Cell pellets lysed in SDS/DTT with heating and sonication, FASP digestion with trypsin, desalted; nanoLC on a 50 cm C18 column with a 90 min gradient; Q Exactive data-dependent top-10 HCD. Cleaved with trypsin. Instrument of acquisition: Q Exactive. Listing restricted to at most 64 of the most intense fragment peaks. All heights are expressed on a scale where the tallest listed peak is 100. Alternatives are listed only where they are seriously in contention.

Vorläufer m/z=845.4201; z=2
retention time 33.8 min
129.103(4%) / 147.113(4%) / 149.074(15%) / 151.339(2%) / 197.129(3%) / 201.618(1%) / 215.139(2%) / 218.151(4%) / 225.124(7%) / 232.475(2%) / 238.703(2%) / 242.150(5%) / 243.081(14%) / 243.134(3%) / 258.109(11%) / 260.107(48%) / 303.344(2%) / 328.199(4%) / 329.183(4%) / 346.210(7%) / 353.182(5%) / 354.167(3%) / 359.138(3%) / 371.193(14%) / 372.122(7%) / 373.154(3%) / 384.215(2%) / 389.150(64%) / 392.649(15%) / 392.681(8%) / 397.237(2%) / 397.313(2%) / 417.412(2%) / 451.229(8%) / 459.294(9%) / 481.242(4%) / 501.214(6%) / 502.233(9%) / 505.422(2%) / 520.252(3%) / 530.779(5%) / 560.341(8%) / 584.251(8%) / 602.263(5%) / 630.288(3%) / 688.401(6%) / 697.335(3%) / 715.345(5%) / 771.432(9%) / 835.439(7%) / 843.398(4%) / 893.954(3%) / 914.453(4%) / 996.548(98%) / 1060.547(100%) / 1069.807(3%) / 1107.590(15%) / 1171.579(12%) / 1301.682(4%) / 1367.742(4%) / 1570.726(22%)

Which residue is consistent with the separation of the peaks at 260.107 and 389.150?
The distance between the peaks is 129.043, which fits the residue mass of glutamate (E), 129.043.

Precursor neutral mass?
M = (m/z − 1.00728) × 2 = 1688.826 Da.

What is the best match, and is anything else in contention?
  MQELQPQM[Oxidation]QTIQAK - 0.99

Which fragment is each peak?
- y1, 147.113
- y2, 218.151
- y3, 346.210
- y4, 459.294
- y5, 560.341
- y6, 688.401
- y7, 835.439
- y9, 1060.547
- y9++, 530.779
- y11, 1301.682
- b2, 260.107
- b3, 389.150
- b4, 502.233
- b5, 630.288
- y1-H2O, 129.103
- y3-H2O, 328.199
- y3-NH3, 329.183
- y9-CH4SO, 996.548
- y10-NH3, 1171.579
- b2-NH3, 243.081
- b3-NH3, 372.122
- internal TI-H2O, 197.129
- internal TI, 215.139
- internal EL-H2O, 225.124
- internal LQ, 242.150
- internal EL, 243.134
- internal QE, 258.109
- internal QEL-H2O, 353.182
- internal QEL, 371.193
- internal PQM[Oxidation], 373.154
- internal QPQM[Oxidation], 501.214
- internal PQM[Oxidation]QT, 602.263
- internal PQM[Oxidation]QTI, 715.345

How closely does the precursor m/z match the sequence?
Error +1.8 ppm vs. calculated m/z 845.4186.

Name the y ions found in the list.
y1, y2, y3, y4, y5, y6, y7, y9 and y11.